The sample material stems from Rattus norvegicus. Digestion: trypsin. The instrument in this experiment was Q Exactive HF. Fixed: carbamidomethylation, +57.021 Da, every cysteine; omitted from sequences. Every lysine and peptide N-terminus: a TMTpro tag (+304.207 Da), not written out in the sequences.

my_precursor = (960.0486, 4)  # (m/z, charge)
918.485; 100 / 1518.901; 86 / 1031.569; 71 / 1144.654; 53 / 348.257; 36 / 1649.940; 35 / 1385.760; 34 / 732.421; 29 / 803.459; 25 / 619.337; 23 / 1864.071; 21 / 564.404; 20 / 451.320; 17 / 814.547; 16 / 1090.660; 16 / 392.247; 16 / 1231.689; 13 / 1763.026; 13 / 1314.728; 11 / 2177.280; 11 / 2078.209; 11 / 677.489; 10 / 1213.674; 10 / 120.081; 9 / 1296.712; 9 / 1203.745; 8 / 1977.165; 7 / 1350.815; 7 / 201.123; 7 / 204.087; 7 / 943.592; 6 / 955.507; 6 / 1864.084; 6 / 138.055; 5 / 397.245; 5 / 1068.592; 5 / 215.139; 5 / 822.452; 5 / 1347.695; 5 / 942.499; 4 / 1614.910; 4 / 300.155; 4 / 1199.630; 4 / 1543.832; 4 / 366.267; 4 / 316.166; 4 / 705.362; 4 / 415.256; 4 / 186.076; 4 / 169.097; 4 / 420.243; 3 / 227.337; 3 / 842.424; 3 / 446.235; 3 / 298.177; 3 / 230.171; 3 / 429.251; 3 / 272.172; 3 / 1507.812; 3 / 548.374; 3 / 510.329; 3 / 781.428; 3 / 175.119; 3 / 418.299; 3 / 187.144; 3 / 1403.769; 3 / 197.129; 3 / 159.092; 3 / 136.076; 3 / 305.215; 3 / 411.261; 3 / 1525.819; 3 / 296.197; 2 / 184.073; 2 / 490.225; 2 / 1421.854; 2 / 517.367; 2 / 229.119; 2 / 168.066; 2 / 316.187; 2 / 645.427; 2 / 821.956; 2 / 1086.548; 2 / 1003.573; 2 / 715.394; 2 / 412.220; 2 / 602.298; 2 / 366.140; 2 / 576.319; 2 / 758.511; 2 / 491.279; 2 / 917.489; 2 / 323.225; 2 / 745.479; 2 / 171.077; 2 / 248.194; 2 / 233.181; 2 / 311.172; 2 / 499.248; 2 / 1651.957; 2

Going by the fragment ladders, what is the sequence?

Given a precursor m/z of 960.0486 and a charge of 4+, the neutral mass equals 3836.165 Da.

y ions read from the C-terminal end; the starting point is water plus a proton (19.018):
y1 451.320: +432.302 = K(+304.21)
y2 564.404: +113.084 = L/I
y3 677.489: +113.085 = L/I
y4 814.547: +137.058 = H
y5 943.592: +129.045 = E
y6 1090.660: +147.068 = F
y7 1203.745: +113.085 = L/I
y8 1350.815: +147.070 = F
y9 1421.854: +71.039 = A
y10 1518.901: +97.047 = P
y11 1649.940: +131.039 = M
y12 1763.026: +113.086 = L/I
y13 1864.071: +101.045 = T
y14 1977.165: +113.094 = L/I
y15 2078.209: +101.044 = T
y16 2177.280: +99.071 = V
Last y ion to whole peptide (MH+): 1659.89 = an unassigned stretch

b ions read from the N-terminal end; the starting point is a proton (1.007):
b1 420.243: +419.236 = D with the terminal +304.21
b2 491.279: +71.036 = A
b3 619.337: +128.058 = Q
b4 732.421: +113.084 = L/I
b5 803.459: +71.038 = A
b6 918.485: +115.026 = D
b7 1031.569: +113.084 = L/I
b8 1144.654: +113.085 = L/I
b9 1231.689: +87.035 = S
b11 1403.769: +172.080 = perhaps A + T (order unknown)

Across the two ladders, b 1403.769 to the complement of y 2177.280: 257.13 = perhaps A + W, or R + T (order unknown)

These steps get as far as DAQLADLLS<172.080><257.13>VTLTLMPAFLFEHLLK, leaving the gaps open. L is written for L/I.

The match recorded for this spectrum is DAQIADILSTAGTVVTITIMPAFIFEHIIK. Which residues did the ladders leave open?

The gap of 172.080 is TA, calculated 172.085.
The gap of 257.13 is GTV, calculated 257.138.
Calculated mass 3836.166 Da; observed 3836.165 Da.

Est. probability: 0.99
Interpreted peaks: 120.081 immonium F, 169.097 int. PA, 187.144 int. TI-CO, 197.129 int. TI-H2O, 201.123 int. LS, 215.139 int. TI, 229.119 int. DI, 298.177 int. TIT-H2O, 300.155 int. IAD, 305.215 whole tag, 316.166 int. PAF, 316.187 int. TIT, 392.247 a1, 415.256 int. ILST, 420.243 b1, 429.251 int. PAFI, 451.320 y1, 491.279 b2, 564.404 y2, 576.319 int. PAFIF, 619.337 b3, 677.489 y3, 705.362 int. PAFIFE, 715.394 b4-NH3, 732.421 b4, 803.459 b5, 814.547 y4, 918.485 b6, 943.592 y5, 1003.573 a7, 1031.569 b7, 1090.660 y6, 1144.654 b8, 1203.745 y7, 1213.674 b9-H2O, 1231.689 b9, 1314.728 b10-H2O, 1350.815 y8, 1385.760 b11-H2O, 1403.769 b11, 1421.854 y9, 1518.901 y10, 1543.832 b13-H2O, 1649.940 y11, 1763.026 y12, 1864.071 y13, 1977.165 y14, 2078.209 y15, 2177.280 y16